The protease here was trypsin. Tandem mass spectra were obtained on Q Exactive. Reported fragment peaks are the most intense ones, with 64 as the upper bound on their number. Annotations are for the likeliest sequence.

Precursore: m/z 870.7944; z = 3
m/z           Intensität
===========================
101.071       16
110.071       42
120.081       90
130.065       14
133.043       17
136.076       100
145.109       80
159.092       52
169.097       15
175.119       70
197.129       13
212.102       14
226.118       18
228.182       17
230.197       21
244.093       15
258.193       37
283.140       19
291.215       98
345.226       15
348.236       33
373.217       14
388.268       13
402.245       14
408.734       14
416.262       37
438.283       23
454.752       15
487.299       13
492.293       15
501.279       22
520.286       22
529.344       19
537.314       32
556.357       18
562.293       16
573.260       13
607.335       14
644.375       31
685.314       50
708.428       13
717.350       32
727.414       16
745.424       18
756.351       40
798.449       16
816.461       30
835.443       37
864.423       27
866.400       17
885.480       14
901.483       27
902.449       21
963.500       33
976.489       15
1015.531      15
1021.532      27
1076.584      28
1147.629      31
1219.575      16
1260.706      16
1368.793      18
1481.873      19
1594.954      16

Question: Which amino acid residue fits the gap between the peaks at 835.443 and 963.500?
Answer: Gap: 128.057 | Match: glutamine (Q) | Residue mass: 128.059

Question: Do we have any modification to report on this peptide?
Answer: Yes, list an iTRAQ 4-plex tag on the N-terminus and carbamidomethylation on C8.

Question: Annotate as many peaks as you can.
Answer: y1 +R at 175.119 | y4 +QAI at 487.299 | y7 +NAY at 835.443 | y8 +Q at 963.500 | y9 +L at 1076.584 | y10 +A at 1147.629 | y11 +L at 1260.706 | b2 +(itraq4)-SI at 345.226 | b3 +A at 416.262 | b4 +L at 529.344 | b5 +D at 644.375 | b6 +T at 745.424 | b7 +A at 816.461 | b8 +C(cam) at 976.489 | b6-H2O at 727.414 | b7-H2O at 798.449 | b11-H2O at 1219.575 | a3 at 388.268 | immonium Q at 101.071 | immonium C(cam) at 133.043 | immonium Y at 136.076 | whole tag at 145.109

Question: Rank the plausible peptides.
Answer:
1) (itraq4)-SIALDTAC(cam)SSSLLALQNAYQAIR (confidence 0.99)

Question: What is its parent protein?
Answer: Fatty acid synthase (Fasn, P19096), residues 154 to 176.

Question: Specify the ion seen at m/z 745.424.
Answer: The m/z 745.424 peak is b6, meaning the first 6 residues (SIALDT), charge 1+.

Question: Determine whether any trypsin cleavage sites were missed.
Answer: No site was missed.

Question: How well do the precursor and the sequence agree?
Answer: Against the calculated m/z of 870.7941, the error is +0.3 ppm.